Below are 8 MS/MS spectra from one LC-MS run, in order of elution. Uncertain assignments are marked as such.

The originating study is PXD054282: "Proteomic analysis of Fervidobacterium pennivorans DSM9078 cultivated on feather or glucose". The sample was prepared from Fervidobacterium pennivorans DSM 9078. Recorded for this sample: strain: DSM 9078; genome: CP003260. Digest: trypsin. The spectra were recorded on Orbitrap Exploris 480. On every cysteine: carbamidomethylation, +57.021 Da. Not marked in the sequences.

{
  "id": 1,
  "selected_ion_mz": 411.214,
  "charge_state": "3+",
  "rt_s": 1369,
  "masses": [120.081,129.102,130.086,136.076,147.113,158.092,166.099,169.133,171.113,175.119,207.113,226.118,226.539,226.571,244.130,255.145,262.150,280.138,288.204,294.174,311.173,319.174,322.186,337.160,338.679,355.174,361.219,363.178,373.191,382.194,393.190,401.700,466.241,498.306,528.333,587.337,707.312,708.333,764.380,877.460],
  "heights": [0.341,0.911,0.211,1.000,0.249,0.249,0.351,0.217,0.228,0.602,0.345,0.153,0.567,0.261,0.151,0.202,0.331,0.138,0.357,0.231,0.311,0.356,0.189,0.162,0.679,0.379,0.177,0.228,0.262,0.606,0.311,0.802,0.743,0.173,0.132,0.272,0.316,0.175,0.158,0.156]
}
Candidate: VRELEDEVSR
ID confidence: good, 90%
Could also be: none
Elemental formula: C50H86N16O20 | Calculated monoisotopic mass: 1230.6204 Da | Precursor neutral mass: 1230.620 Da
Peak labels:
175.119 → y1
120.081 → b2-NH3++
262.150 → y2
158.092 → y1-NH3
363.178 → b6-NH3++
361.219 → y3
498.306 → b4

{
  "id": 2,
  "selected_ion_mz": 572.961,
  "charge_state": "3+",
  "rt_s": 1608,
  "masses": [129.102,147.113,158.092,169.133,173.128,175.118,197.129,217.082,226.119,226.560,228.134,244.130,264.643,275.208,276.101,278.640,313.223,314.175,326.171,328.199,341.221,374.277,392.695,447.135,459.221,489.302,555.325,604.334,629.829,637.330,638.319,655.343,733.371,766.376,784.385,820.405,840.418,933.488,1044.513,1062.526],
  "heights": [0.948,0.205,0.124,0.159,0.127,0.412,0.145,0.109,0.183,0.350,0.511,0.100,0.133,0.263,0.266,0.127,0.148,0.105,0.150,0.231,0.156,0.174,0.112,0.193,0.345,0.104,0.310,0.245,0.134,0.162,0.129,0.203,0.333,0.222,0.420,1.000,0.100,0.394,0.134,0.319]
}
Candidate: DKNTPVELSEDDVKK
ID confidence: firm, 99%
Could also be: none
Elemental formula: C72H121N19O29 | Calculated monoisotopic mass: 1715.8578 Da | Precursor neutral mass: 1715.861 Da
Peak labels:
820.405 → y7
129.102 → y1-H2O
784.385 → b7
933.488 → y8
459.221 → b4
733.371 → y6
1062.526 → y9
275.208 → y2
604.334 → y5
766.376 → b7-H2O
147.113 → y1
655.343 → b6
447.135 → int(SEDD)
226.119 → b2-H2O
374.277 → y3
637.330 → b6-H2O
169.133 → int(PV-CO)
326.171 → int(PVE)
197.129 → int(PV)
629.829 → y11++
1044.513 → y9-H2O
638.319 → b6-NH3
278.640 → b5++
392.695 → b7++
217.082 → int(SE)
489.302 → y4
244.130 → b2

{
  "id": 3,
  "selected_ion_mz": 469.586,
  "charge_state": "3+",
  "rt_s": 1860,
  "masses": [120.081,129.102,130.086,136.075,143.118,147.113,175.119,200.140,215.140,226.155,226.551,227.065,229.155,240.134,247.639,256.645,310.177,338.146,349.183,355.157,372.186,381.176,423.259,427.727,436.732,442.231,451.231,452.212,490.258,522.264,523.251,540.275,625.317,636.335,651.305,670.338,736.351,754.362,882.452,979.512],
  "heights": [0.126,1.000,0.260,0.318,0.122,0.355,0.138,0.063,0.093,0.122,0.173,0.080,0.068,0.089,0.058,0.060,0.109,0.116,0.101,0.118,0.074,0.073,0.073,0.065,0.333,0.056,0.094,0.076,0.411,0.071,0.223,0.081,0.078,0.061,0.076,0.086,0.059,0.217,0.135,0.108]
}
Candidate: VAKDSGFHVFATK
ID confidence: tentative, 60%
Could also be: none
Precursor neutral mass: 1405.736 Da
Peak labels:
129.102 → y1-H2O
147.113 → y1
130.086 → y1-NH3
120.081 → F immonium
143.118 → a2
540.275 → b6-H2O

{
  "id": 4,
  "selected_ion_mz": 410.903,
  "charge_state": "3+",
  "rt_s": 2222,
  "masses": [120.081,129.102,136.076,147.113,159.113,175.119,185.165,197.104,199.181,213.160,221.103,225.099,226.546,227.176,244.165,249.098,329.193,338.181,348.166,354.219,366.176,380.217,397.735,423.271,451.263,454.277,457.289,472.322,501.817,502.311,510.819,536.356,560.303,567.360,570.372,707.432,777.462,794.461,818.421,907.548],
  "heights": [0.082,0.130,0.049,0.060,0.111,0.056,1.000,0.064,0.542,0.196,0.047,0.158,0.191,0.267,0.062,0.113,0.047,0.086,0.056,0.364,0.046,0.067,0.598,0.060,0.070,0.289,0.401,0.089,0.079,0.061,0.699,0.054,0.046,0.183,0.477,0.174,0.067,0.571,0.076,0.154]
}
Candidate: IISVGKELEDK
ID confidence: good, 90%
Could also be: none
Elemental formula: C54H95N13O19 | Calculated monoisotopic mass: 1229.6867 Da | Precursor neutral mass: 1229.687 Da
Peak labels:
199.181 → a2
227.176 → b2
129.102 → y1-H2O
818.421 → y7
147.113 → y1
Another precursor seems to contribute: VILLSHLGRPK, charge 3, m/z 411.60; its peaks: b2 213.160, y2 244.165, y4 457.289, y5 570.372, y6 707.432, y7 794.461, y8 907.548

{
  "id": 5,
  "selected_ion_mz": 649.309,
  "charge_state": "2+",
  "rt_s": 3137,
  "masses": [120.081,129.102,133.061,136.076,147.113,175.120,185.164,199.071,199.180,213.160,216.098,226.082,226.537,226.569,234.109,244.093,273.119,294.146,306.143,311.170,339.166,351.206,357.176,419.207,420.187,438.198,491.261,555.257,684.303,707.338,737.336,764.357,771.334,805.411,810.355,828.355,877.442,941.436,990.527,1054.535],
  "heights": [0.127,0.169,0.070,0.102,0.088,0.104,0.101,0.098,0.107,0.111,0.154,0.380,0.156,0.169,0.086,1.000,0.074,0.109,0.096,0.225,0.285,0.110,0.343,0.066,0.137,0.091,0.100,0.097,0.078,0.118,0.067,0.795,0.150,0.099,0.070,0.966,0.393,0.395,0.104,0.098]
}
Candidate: ENLLGSEGM(+15.99)GFK
ID confidence: firm, 99%
Could also be: none
Elemental formula: C55H88N14O20S | Calculated monoisotopic mass: 1296.6020 Da | Precursor neutral mass: 1296.603 Da
Peak labels:
244.093 → b2
828.355 → y8
764.357 → y8-CH4SO
941.436 → y9
877.442 → y9-CH4SO
226.082 → b2-H2O
357.176 → b3
339.166 → b3-H2O
129.102 → y1-H2O
216.098 → a2
771.334 → y7
120.081 → F immonium
707.338 → y7-CH4SO
351.206 → y3
990.527 → y10-CH4SO
491.261 → y5-CH4SO
555.257 → y5
147.113 → y1
684.303 → y6

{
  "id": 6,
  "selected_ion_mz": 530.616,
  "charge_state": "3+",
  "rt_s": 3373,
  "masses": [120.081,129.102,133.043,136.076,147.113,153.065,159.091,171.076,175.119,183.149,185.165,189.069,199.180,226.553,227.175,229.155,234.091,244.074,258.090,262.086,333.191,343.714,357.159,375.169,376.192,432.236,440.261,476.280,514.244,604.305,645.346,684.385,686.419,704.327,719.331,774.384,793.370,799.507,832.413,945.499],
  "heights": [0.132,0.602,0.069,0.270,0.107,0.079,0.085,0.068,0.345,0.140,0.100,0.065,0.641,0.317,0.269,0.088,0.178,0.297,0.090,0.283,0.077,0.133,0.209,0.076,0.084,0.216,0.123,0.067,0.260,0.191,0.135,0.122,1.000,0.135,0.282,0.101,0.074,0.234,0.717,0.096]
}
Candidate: KVYGTEDITHLWK
ID confidence: good, 90%
Could also be: none
Elemental formula: C74H112N18O21 | Calculated monoisotopic mass: 1588.8249 Da | Precursor neutral mass: 1588.826 Da
Peak labels:
129.102 → y1-H2O
136.076 → Y immonium
684.385 → y5
147.113 → y1
159.091 → W immonium
333.191 → y2
793.370 → b7
Another precursor seems to contribute: CTLPLTSIR, charge 2, m/z 530.79; its peaks: y1 175.119, b2 262.086, b3 375.169, y4 476.280, y6 686.419, y7 799.507

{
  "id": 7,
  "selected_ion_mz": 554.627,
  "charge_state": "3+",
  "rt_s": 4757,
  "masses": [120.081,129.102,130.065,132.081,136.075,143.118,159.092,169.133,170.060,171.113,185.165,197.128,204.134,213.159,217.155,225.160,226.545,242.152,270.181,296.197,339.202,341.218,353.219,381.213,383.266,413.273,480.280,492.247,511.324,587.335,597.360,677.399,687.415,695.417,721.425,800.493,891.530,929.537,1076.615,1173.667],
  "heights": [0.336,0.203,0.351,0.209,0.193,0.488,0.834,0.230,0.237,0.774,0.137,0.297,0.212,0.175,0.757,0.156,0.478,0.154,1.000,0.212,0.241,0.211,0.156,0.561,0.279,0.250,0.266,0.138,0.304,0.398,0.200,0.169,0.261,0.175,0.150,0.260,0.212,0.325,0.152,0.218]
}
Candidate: WTSNPFELVIRDGK
ID confidence: good, 90%
Could also be: none
Elemental formula: C76H116N20O22 | Calculated monoisotopic mass: 1660.8573 Da | Precursor neutral mass: 1660.859 Da
Peak labels:
159.092 → W immonium
587.335 → y10++
120.081 → F immonium
929.537 → y8
687.415 → y6
800.493 → y7
1173.667 → y10
204.134 → y2
129.102 → y1-H2O
1076.615 → y9

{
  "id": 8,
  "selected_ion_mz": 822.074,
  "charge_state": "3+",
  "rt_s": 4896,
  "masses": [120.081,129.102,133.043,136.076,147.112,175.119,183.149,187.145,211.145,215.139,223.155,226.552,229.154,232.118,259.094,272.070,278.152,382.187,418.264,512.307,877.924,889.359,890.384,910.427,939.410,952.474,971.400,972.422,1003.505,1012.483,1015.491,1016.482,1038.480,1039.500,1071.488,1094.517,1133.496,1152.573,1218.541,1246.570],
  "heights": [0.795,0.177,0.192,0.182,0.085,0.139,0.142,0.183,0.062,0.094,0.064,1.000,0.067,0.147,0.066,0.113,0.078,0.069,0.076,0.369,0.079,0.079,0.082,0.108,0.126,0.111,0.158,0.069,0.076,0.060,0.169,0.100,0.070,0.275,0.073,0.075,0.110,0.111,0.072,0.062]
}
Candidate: TISKLDEFCFALSEQNYSIAK
ID confidence: good, 90%
Could also be: none
Elemental formula: C110H170N26O36S | Calculated monoisotopic mass: 2463.1992 Da | Precursor neutral mass: 2463.200 Da
Peak labels:
120.081 → F immonium
1039.500 → y9
133.043 → C(cam) immonium
187.145 → a2
136.076 → Y immonium
129.102 → y1-H2O
952.474 → y8
1152.573 → y10
215.139 → b2
147.112 → y1
418.264 → y4
1094.517 → b9